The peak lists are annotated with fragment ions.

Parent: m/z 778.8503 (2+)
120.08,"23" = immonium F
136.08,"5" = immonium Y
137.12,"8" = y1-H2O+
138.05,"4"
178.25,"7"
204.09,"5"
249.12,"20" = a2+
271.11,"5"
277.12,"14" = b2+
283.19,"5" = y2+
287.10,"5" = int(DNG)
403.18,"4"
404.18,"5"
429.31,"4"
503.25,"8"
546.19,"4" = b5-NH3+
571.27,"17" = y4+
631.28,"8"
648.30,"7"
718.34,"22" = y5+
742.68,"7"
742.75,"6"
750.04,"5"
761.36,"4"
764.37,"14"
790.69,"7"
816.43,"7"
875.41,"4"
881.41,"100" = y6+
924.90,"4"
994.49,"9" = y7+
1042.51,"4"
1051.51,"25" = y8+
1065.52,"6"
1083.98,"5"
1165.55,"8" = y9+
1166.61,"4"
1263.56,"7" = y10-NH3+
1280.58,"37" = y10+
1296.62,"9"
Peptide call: FEDNGIYFC[Carbamidomethyl]QQK[Label:13C(6)15N(2)]
P(correct): 99%
Runners-up: n/a
Molecular formula: C63[13C]6H97N15[15N]2O22S
Theoretical neutral mass: 1555.6857 Da
Backbone bonds with an ion: 8 of 11
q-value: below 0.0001
Protein: B-cell antigen receptor complex-associated protein beta chain (CD79B, P40259)
Position in protein: 114-125
Organism: Homo sapiens
Neutral mass: 1555.686 Da
Residues the ladder does not order: F1-E2, C9-Q10, Q11-K12

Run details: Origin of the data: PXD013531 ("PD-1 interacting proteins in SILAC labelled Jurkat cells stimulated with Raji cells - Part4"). The origin of the sample is Homo sapiens. The sample: strain: Jurkat T cells with heavy-labelled Raji B cells; material: PD-1-OST affinity-purified complexes from cell lysate; extract: Strep-Tactin affinity purification. Proteolysis: trypsin. Instrument = Orbitrap Fusion Lumos. Multiply charged fragments may be listed at their singly charged m/z, since the data were charge-deconvoluted.